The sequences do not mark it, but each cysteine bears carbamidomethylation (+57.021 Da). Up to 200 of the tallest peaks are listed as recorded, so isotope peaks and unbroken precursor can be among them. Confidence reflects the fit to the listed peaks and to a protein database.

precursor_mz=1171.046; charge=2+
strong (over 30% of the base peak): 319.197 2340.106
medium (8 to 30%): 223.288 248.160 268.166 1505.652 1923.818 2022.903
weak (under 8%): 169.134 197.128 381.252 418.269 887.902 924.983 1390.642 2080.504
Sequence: MMDDESAIRELVDTWMVATK
Reliability: 90%
Elemental formula: C99H161N25O34S3
Calculated mass: 2340.0800 Da
Backbone bonds with an ion: 6 of 19
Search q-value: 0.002
Taxon: Nitrososphaera viennensis
Measured neutral mass: 2340.077 Da
Peptide ends: one end was not made by the enzyme
Order taken from the database: M1-D4, E5-V12, T14-M16, T19-K20
Peak labels: 248.16 = y2, 319.20 = y3, 418.27 = y4, 924.98 = y16++, 1390.64 = b12, 1505.65 = b13, 1923.82 = b16, 2022.90 = b17, 887.90 = b15-H2O++

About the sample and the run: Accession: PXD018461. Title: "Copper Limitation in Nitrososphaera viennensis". Biological source: Nitrososphaera viennensis EN76. Sample conditions: strain: EN76; material: cells; treatment: copper limitation (TETA chelator); time: 13 days; extract: TRIzol protein extract. Protease for the digest: trypsin. The instrument was Q Exactive Plus. Multiply charged fragments may be listed at their singly charged m/z, since the data were charge-deconvoluted.